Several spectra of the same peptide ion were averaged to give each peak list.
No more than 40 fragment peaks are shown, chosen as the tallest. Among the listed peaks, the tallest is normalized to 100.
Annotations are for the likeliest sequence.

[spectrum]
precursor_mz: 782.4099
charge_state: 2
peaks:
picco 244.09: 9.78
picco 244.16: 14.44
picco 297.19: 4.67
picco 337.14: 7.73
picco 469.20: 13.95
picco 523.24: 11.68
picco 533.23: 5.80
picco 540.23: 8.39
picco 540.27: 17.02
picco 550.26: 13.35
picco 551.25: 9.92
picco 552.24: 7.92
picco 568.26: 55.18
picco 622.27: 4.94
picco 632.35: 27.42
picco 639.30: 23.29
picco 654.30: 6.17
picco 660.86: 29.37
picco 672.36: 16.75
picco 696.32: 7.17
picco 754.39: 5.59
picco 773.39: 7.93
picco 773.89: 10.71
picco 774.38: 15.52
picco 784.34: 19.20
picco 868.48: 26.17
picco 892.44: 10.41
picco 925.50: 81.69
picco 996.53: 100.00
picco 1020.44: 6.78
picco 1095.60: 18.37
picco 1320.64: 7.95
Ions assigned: 244.16 y2, 672.36 y7, 868.48 y9, 925.50 y10, 996.53 y11, 1095.60 y12, 632.35 y14²⁺, 660.86 y15²⁺, 244.09 b2, 469.20 b5, 568.26 b6, 639.30 b7, 696.32 b8, 892.44 b10, 1320.64 b15, 754.39 y8-NH3, 550.26 b6-H2O, 622.27 b7-NH3, 540.27 a6, 773.39 precursor-H2O²⁺, 773.89 precursor-NH3²⁺, 774.38 precursor-NH3²⁺ iso1
Interpretation: DQGPAVAGPVSGNAVPK
Est. probability: 0.99
Elemental formula: C67H110N20O23

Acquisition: Sample: Zea mays. Tandem mass spectra were obtained by CID.